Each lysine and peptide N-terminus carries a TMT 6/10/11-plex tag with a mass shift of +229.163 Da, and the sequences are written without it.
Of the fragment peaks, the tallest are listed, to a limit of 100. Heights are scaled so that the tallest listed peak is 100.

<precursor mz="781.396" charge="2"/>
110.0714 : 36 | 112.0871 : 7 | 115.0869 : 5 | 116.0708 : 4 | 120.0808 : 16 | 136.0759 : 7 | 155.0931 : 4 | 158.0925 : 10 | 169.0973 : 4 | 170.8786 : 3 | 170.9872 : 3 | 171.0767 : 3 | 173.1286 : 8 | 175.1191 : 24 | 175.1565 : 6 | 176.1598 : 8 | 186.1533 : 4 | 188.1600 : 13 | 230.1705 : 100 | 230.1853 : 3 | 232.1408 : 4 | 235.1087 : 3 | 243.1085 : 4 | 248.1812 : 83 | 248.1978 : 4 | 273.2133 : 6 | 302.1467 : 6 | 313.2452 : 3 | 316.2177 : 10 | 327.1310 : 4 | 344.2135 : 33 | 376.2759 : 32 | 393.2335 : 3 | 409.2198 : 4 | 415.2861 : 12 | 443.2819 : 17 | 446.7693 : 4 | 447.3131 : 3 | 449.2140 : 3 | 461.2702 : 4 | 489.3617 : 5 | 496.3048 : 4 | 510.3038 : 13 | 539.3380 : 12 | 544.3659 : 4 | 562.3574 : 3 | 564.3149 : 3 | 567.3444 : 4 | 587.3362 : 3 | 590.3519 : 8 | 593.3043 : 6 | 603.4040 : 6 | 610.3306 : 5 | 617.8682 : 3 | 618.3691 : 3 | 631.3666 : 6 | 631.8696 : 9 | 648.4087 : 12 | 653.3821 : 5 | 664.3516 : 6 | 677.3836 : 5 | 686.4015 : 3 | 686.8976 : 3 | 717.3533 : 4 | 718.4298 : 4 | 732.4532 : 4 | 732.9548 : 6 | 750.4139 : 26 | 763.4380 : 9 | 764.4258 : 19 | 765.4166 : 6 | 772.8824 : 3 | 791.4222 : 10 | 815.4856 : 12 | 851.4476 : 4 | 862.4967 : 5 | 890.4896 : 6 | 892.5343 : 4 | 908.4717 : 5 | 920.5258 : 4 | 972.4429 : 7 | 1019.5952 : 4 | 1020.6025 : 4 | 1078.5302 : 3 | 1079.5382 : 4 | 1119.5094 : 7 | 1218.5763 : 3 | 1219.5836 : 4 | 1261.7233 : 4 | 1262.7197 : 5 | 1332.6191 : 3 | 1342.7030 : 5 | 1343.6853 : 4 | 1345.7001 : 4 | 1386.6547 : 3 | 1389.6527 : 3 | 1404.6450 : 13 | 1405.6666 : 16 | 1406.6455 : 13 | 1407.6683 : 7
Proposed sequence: NVFSSSGTSFSGR
Certainty: very high, 99%
Modifications: only the fixed ones
Molecular formula: C64[13C]4H105N18[15N]O23
Theoretical neutral mass: 1560.7735 Da
Matched intensity: 34%
Cleavages seen: 8 of 12
Protein: Nuclear pore complex protein Nup153 (NUP153, P49790)
Location: 1453-1465
Taxon: Homo sapiens
Observed mass: 1560.777 Da
Stretches of unproven order: T8-S11
Fragment annotation: 175.1191 (y1 +R), 232.1408 (y2 +G), 972.4429 (y10), 1119.5094 (y11 +F), 1218.5763 (y12 +V), 344.2135 (b1 +N), 443.2819 (b2 +V), 590.3519 (b3 +F), 677.3836 (b4 +S), 851.4476 (b6 +SS), 908.4717 (b7 +G), 158.0925 (y1-NH3), 302.1467 (y3-NH3), 449.2140 (y4-NH3), 1078.5302 (b9-H2O), 316.2177 (a1), 415.2861 (a2), 562.3574 (a3), 772.8824 (precursor-NH3++), 112.0871 (immonium R-NH3), 120.0808 (immonium F), 230.1705 (tag ion), 1079.5382 (b9-H2O iso1), 1219.5836 (y12 iso1)

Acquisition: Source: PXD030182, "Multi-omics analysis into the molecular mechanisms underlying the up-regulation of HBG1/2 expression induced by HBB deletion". Sample organism: Homo sapiens. Sample details: strain: HUDEP2; material: cells; mixed conditions: wild type and HBB knockout. The peptides result from digestion with trypsin. Setup: LTQ Orbitrap, HCD.